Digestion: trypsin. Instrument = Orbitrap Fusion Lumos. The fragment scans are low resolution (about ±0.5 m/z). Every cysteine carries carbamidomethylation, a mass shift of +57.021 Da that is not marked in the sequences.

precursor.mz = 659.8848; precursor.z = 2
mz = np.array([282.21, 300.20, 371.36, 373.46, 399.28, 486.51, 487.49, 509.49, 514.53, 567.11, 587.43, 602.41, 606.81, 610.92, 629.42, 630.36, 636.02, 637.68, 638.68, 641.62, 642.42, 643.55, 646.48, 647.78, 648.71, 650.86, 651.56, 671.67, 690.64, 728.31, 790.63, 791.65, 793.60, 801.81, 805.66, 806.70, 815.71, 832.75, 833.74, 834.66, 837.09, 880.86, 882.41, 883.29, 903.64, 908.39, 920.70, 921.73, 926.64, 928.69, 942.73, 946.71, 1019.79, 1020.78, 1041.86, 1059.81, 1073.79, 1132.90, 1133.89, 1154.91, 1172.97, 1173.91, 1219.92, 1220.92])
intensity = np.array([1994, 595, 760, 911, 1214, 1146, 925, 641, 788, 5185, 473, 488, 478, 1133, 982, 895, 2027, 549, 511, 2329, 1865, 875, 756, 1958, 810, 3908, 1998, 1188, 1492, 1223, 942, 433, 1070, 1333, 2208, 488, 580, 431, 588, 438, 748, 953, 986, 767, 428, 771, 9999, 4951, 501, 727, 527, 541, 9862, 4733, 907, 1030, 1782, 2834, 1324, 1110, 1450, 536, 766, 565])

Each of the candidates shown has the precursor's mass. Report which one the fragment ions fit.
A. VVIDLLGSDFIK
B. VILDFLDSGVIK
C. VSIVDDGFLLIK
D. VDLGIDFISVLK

Select C (VSIVDDGFLLIK). How many b and y ions match? 3 for A, 4 for B, 17 for C and 3 for D.

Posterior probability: 99%
Fragment matches: {"y8": 920.70, "y9": 1019.79, "y10²⁺": 567.11, "y8 isotope": 921.73, "y9 isotope": 1020.78, "precursor-H2O²⁺": 650.86, "y10": 1132.90, "y7": 805.66, "y6": 690.64, "b11": 1172.97, "y10 isotope": 1133.89, "b4": 399.28, "y4": 486.51, "b10": 1059.81, "b6": 629.42, "y3": 373.46, "b5": 514.53, "y11": 1219.92, "a4": 371.36, "b9-H2O": 928.69, "y11 isotope": 1220.92, "b9": 946.71, "b11 isotope": 1173.91, "y7 isotope": 806.70, "y8-NH3": 903.64}